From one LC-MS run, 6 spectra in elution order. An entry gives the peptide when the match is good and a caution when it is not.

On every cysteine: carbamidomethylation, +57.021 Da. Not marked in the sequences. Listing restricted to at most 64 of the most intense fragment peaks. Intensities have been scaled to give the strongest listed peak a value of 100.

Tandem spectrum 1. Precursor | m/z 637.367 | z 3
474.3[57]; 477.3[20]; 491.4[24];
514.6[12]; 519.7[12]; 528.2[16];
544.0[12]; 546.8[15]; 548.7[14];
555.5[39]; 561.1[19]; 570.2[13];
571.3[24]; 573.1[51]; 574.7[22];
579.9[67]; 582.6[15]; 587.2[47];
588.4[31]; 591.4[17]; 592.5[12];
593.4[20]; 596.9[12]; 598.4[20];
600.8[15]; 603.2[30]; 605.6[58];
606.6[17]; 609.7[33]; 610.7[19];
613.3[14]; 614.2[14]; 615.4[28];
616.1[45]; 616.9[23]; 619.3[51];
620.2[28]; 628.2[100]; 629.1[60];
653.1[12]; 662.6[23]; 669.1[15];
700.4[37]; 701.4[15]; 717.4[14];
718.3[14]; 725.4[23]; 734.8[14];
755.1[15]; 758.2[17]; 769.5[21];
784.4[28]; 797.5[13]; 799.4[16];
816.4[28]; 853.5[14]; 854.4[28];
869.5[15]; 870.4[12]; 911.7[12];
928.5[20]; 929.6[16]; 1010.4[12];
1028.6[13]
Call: ATLRPGEAGKEVLINGAGR isolated at M+1
ID confidence: 99%
Stretches of unproven order: A1-T2, L3-E7, A8-G9, N15-R19
Fragment assignments:
474.3[57] = y5; 477.3[20] = n/a; 491.4[24] = b10^2;
514.6[12] = n/a; 519.7[12] = n/a; 528.2[16] = n/a;
544.0[12] = n/a; 546.8[15] = n/a; 548.7[14] = n/a;
555.5[39] = n/a; 561.1[19] = n/a; 570.2[13] = n/a;
571.3[24] = n/a; 573.1[51] = n/a; 574.7[22] = n/a;
579.9[67] = y17^3; 582.6[15] = n/a; 587.2[47] = y6;
588.4[31] = n/a; 591.4[17] = n/a; 592.5[12] = n/a;
593.4[20] = n/a; 596.9[12] = n/a; 598.4[20] = n/a;
600.8[15] = n/a; 603.2[30] = n/a; 605.6[58] = b12^2;
606.6[17] = n/a; 609.7[33] = n/a; 610.7[19] = n/a;
613.3[14] = n/a; 614.2[14] = n/a; 615.4[28] = n/a;
616.1[45] = n/a; 616.9[23] = n/a; 619.3[51] = n/a;
620.2[28] = n/a; 628.2[100] = n/a; 629.1[60] = n/a;
653.1[12] = n/a; 662.6[23] = n/a; 669.1[15] = n/a;
700.4[37] = y7; 701.4[15] = y7 13C; 717.4[14] = n/a;
718.3[14] = n/a; 725.4[23] = b7; 734.8[14] = n/a;
755.1[15] = n/a; 758.2[17] = n/a; 769.5[21] = n/a;
784.4[28] = n/a; 797.5[13] = n/a; 799.4[16] = y8;
816.4[28] = n/a; 853.5[14] = b9; 854.4[28] = n/a;
869.5[15] = n/a; 870.4[12] = n/a; 911.7[12] = n/a;
928.5[20] = y9; 929.6[16] = n/a; 1010.4[12] = n/a;
1028.6[13] = n/a

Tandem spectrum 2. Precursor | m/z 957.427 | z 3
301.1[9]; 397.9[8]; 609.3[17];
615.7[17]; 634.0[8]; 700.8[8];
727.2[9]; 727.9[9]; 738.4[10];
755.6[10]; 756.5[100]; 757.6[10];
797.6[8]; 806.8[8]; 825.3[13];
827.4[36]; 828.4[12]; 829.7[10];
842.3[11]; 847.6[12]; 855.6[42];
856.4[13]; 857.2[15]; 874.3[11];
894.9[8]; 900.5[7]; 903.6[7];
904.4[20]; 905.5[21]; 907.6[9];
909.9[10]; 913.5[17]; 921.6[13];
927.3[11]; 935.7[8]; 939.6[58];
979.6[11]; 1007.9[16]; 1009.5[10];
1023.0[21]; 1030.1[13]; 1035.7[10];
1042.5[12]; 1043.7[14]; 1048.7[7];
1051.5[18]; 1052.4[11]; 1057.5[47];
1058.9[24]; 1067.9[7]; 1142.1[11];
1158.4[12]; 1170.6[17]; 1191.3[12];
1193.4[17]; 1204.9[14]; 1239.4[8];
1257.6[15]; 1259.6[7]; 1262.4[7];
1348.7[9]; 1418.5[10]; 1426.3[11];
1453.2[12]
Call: HCPDCGQPVAACVCSQSQAPAGDGIAR isolated at M+1
ID confidence: 90%
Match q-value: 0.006 | Stretches of unproven order: H1-G6, P8-V9, C12-C14, S17-Q18, P20-R27
Fragment assignments:
301.1[9] = n/a; 397.9[8] = n/a; 609.3[17] = n/a;
615.7[17] = n/a; 634.0[8] = n/a; 700.8[8] = n/a;
727.2[9] = b6; 727.9[9] = n/a; 738.4[10] = y8-H2O;
755.6[10] = n/a; 756.5[100] = y8; 757.6[10] = y8 13C;
797.6[8] = n/a; 806.8[8] = b14^2; 825.3[13] = n/a;
827.4[36] = y9; 828.4[12] = y9 13C; 829.7[10] = n/a;
842.3[11] = n/a; 847.6[12] = n/a; 855.6[42] = b7;
856.4[13] = n/a; 857.2[15] = n/a; 874.3[11] = y17^2;
894.9[8] = n/a; 900.5[7] = n/a; 903.6[7] = n/a;
904.4[20] = n/a; 905.5[21] = b16-H2O^2; 907.6[9] = n/a;
909.9[10] = y18^2; 913.5[17] = n/a; 921.6[13] = n/a;
927.3[11] = n/a; 935.7[8] = n/a; 939.6[58] = n/a;
979.6[11] = n/a; 1007.9[16] = y20^2; 1009.5[10] = n/a;
1023.0[21] = n/a; 1030.1[13] = n/a; 1035.7[10] = n/a;
1042.5[12] = y11; 1043.7[14] = n/a; 1048.7[7] = n/a;
1051.5[18] = b9; 1052.4[11] = b9 13C; 1057.5[47] = b19^2;
1058.9[24] = n/a; 1067.9[7] = n/a; 1142.1[11] = n/a;
1158.4[12] = n/a; 1170.6[17] = y12; 1191.3[12] = n/a;
1193.4[17] = b11; 1204.9[14] = n/a; 1239.4[8] = n/a;
1257.6[15] = y13; 1259.6[7] = n/a; 1262.4[7] = n/a;
1348.7[9] = n/a; 1418.5[10] = n/a; 1426.3[11] = n/a;
1453.2[12] = n/a

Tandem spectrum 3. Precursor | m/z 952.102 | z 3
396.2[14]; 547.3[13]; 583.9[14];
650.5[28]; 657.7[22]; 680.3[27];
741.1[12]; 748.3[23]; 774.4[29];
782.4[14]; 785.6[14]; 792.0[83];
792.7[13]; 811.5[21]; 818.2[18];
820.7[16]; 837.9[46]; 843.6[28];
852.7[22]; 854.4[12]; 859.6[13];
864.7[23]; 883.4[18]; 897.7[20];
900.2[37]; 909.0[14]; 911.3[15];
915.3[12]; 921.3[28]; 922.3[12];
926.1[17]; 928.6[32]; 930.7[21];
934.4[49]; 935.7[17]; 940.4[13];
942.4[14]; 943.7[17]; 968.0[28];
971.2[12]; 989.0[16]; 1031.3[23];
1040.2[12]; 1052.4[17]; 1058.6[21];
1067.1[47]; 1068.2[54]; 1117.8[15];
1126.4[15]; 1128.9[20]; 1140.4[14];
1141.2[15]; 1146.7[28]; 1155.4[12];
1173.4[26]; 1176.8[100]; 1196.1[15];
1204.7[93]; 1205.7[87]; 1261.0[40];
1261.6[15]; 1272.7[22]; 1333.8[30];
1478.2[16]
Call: GMGSLGAM[Oxidation]AQTQGSSDRYFQDSSAGAEK isolated at M+1
ID confidence: 80%
Fragment assignments:
396.2[14] = n/a; 547.3[13] = n/a; 583.9[14] = n/a;
650.5[28] = n/a; 657.7[22] = n/a; 680.3[27] = n/a;
741.1[12] = n/a; 748.3[23] = b16^2; 774.4[29] = b9-H2O;
782.4[14] = n/a; 785.6[14] = n/a; 792.0[83] = n/a;
792.7[13] = n/a; 811.5[21] = n/a; 818.2[18] = n/a;
820.7[16] = n/a; 837.9[46] = n/a; 843.6[28] = n/a;
852.7[22] = y16^2; 854.4[12] = n/a; 859.6[13] = n/a;
864.7[23] = n/a; 883.4[18] = n/a; 897.7[20] = n/a;
900.2[37] = n/a; 909.0[14] = n/a; 911.3[15] = n/a;
915.3[12] = n/a; 921.3[28] = n/a; 922.3[12] = n/a;
926.1[17] = n/a; 928.6[32] = n/a; 930.7[21] = n/a;
934.4[49] = n/a; 935.7[17] = n/a; 940.4[13] = n/a;
942.4[14] = n/a; 943.7[17] = n/a; 968.0[28] = n/a;
971.2[12] = n/a; 989.0[16] = n/a; 1031.3[23] = n/a;
1040.2[12] = n/a; 1052.4[17] = n/a; 1058.6[21] = n/a;
1067.1[47] = y20^2; 1068.2[54] = n/a; 1117.8[15] = n/a;
1126.4[15] = n/a; 1128.9[20] = n/a; 1140.4[14] = y21^2;
1141.2[15] = n/a; 1146.7[28] = b22^2; 1155.4[12] = n/a;
1173.4[26] = n/a; 1176.8[100] = n/a; 1196.1[15] = n/a;
1204.7[93] = y23^2; 1205.7[87] = n/a; 1261.0[40] = y24^2;
1261.6[15] = n/a; 1272.7[22] = n/a; 1333.8[30] = n/a;
1478.2[16] = n/a

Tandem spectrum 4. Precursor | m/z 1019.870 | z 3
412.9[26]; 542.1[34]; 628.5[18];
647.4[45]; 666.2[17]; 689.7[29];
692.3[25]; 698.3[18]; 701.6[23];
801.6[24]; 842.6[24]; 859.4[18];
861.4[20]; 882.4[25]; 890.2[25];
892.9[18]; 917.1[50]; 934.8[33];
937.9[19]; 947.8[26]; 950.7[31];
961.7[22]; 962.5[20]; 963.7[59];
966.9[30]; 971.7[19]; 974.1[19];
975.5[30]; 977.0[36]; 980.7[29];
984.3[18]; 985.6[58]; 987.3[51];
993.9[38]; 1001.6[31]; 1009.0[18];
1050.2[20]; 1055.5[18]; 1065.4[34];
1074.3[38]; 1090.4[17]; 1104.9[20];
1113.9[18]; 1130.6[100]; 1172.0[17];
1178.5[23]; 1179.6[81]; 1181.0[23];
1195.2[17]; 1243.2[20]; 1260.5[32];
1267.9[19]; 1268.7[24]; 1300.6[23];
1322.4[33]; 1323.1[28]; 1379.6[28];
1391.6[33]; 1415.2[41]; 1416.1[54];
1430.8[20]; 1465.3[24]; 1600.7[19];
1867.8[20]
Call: VQADSAELDDKQGVAVYHGDVVITQGTLK isolated at M+1
ID confidence: 90%
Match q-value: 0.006 | Stretches of unproven order: V1-Q2, S5-A6, L8-Q12, G13-V14, A15-V16, G19-D20, V22-I23, T24-K29
Fragment assignments:
412.9[26] = n/a; 542.1[34] = n/a; 628.5[18] = n/a;
647.4[45] = y6; 666.2[17] = n/a; 689.7[29] = n/a;
692.3[25] = n/a; 698.3[18] = n/a; 701.6[23] = n/a;
801.6[24] = n/a; 842.6[24] = y8-NH3; 859.4[18] = y8;
861.4[20] = n/a; 882.4[25] = n/a; 890.2[25] = n/a;
892.9[18] = n/a; 917.1[50] = n/a; 934.8[33] = n/a;
937.9[19] = n/a; 947.8[26] = n/a; 950.7[31] = n/a;
961.7[22] = n/a; 962.5[20] = n/a; 963.7[59] = b18^2;
966.9[30] = n/a; 971.7[19] = n/a; 974.1[19] = n/a;
975.5[30] = n/a; 977.0[36] = n/a; 980.7[29] = n/a;
984.3[18] = n/a; 985.6[58] = n/a; 987.3[51] = n/a;
993.9[38] = n/a; 1001.6[31] = n/a; 1009.0[18] = n/a;
1050.2[20] = b20^2; 1055.5[18] = y10-H2O or y20-H2O^2; 1065.4[34] = n/a;
1074.3[38] = n/a; 1090.4[17] = n/a; 1104.9[20] = n/a;
1113.9[18] = n/a; 1130.6[100] = y11; 1172.0[17] = n/a;
1178.5[23] = y22^2; 1179.6[81] = n/a; 1181.0[23] = n/a;
1195.2[17] = n/a; 1243.2[20] = y23^2; 1260.5[32] = n/a;
1267.9[19] = y12; 1268.7[24] = n/a; 1300.6[23] = b12;
1322.4[33] = y25^2; 1323.1[28] = n/a; 1379.6[28] = y26^2;
1391.6[33] = n/a; 1415.2[41] = y27^2; 1416.1[54] = n/a;
1430.8[20] = y13; 1465.3[24] = n/a; 1600.7[19] = y15;
1867.8[20] = n/a

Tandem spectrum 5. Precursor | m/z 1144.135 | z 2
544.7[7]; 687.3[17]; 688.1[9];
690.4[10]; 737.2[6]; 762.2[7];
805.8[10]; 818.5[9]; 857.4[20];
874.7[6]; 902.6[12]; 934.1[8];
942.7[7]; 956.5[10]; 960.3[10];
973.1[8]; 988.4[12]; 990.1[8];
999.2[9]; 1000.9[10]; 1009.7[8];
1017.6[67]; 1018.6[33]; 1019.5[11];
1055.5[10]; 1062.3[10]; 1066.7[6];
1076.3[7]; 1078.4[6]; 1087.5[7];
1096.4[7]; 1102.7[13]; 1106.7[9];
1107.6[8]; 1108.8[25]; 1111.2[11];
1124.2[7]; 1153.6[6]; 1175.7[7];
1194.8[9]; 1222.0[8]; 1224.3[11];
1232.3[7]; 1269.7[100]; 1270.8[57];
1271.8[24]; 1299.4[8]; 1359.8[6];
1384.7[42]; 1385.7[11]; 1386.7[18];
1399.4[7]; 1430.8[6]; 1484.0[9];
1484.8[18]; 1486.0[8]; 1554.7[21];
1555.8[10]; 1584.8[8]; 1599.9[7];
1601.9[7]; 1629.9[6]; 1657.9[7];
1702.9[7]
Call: IKAYANAAVDPAIMGIGPVSATR isolated at M+1
ID confidence: 90%
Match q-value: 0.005 | Stretches of unproven order: I1-A7, A8-V9, P11-I13, G15-I16, G17-R23
Fragment assignments:
544.7[7] = n/a; 687.3[17] = y7; 688.1[9] = y7 13C;
690.4[10] = n/a; 737.2[6] = n/a; 762.2[7] = n/a;
805.8[10] = n/a; 818.5[9] = n/a; 857.4[20] = y9;
874.7[6] = n/a; 902.6[12] = b9; 934.1[8] = n/a;
942.7[7] = n/a; 956.5[10] = n/a; 960.3[10] = n/a;
973.1[8] = n/a; 988.4[12] = y10; 990.1[8] = n/a;
999.2[9] = n/a; 1000.9[10] = n/a; 1009.7[8] = n/a;
1017.6[67] = b10; 1018.6[33] = b10 13C; 1019.5[11] = n/a;
1055.5[10] = n/a; 1062.3[10] = n/a; 1066.7[6] = n/a;
1076.3[7] = n/a; 1078.4[6] = n/a; 1087.5[7] = n/a;
1096.4[7] = b11-H2O; 1102.7[13] = n/a; 1106.7[9] = n/a;
1107.6[8] = n/a; 1108.8[25] = n/a; 1111.2[11] = n/a;
1124.2[7] = n/a; 1153.6[6] = n/a; 1175.7[7] = n/a;
1194.8[9] = n/a; 1222.0[8] = n/a; 1224.3[11] = n/a;
1232.3[7] = n/a; 1269.7[100] = y13; 1270.8[57] = y13 13C;
1271.8[24] = n/a; 1299.4[8] = n/a; 1359.8[6] = n/a;
1384.7[42] = y14; 1385.7[11] = y14 13C; 1386.7[18] = n/a;
1399.4[7] = n/a; 1430.8[6] = n/a; 1484.0[9] = n/a;
1484.8[18] = n/a; 1486.0[8] = n/a; 1554.7[21] = y16;
1555.8[10] = y16 13C; 1584.8[8] = n/a; 1599.9[7] = b16;
1601.9[7] = n/a; 1629.9[6] = n/a; 1657.9[7] = n/a;
1702.9[7] = n/a

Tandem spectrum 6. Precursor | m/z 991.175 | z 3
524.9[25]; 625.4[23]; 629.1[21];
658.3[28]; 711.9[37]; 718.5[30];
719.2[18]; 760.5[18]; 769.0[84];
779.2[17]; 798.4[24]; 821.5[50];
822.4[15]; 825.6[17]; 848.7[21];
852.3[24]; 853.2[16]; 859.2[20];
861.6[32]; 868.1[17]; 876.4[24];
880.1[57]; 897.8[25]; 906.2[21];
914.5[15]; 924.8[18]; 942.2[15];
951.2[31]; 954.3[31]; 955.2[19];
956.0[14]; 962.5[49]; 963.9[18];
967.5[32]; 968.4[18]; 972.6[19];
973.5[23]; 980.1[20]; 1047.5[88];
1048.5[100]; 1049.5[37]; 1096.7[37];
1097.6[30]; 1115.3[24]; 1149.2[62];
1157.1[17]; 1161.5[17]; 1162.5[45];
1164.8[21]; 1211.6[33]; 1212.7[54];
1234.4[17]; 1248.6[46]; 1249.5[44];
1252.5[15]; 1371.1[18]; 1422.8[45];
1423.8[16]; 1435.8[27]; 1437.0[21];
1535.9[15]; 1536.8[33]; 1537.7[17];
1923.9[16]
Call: LIEVNRELEDPNIWSN[Deamidated]PEYAQNLGR isolated at M+1
ID confidence: 80%
Could also be: LIEVN[Deamidated]RELEDPNIWSNPEYAQNLGR isolated at M+1 - 5%
Fragment assignments, taking the likeliest candidate:
524.9[25] = n/a; 625.4[23] = y11^2; 629.1[21] = n/a;
658.3[28] = y6; 711.9[37] = b12^2; 718.5[30] = y12^2;
719.2[18] = n/a; 760.5[18] = n/a; 769.0[84] = n/a;
779.2[17] = n/a; 798.4[24] = n/a; 821.5[50] = y7;
822.4[15] = y7 13C; 825.6[17] = n/a; 848.7[21] = n/a;
852.3[24] = n/a; 853.2[16] = n/a; 859.2[20] = n/a;
861.6[32] = b14^2; 868.1[17] = n/a; 876.4[24] = n/a;
880.1[57] = n/a; 897.8[25] = n/a; 906.2[21] = n/a;
914.5[15] = n/a; 924.8[18] = n/a; 942.2[15] = n/a;
951.2[31] = n/a; 954.3[31] = n/a; 955.2[19] = n/a;
956.0[14] = n/a; 962.5[49] = b16^2; 963.9[18] = n/a;
967.5[32] = b8; 968.4[18] = b8 13C; 972.6[19] = n/a;
973.5[23] = n/a; 980.1[20] = n/a; 1047.5[88] = y9;
1048.5[100] = n/a; 1049.5[37] = n/a; 1096.7[37] = b9;
1097.6[30] = b9 13C; 1115.3[24] = n/a; 1149.2[62] = n/a;
1157.1[17] = b19^2; 1161.5[17] = n/a; 1162.5[45] = y10;
1164.8[21] = n/a; 1211.6[33] = b10; 1212.7[54] = n/a;
1234.4[17] = n/a; 1248.6[46] = n/a; 1249.5[44] = y11;
1252.5[15] = n/a; 1371.1[18] = n/a; 1422.8[45] = b12;
1423.8[16] = b12 13C; 1435.8[27] = y12; 1437.0[21] = n/a;
1535.9[15] = b13; 1536.8[33] = n/a; 1537.7[17] = n/a;
1923.9[16] = b16

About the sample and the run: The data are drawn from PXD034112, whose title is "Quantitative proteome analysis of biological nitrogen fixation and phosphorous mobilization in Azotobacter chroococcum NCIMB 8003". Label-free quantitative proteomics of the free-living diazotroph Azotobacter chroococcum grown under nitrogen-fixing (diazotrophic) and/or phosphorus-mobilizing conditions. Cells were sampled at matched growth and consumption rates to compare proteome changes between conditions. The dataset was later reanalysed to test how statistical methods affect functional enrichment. Experimental condition: organism: Azotobacter chroococcum; strain: NCIMB 8003; material: cells. Proteins were proteolysed with trypsin. The mass spectrometer used was Orbitrap Fusion, with CID as the fragmentation method. Fragment masses are of low resolution, good to about 0.5 m/z.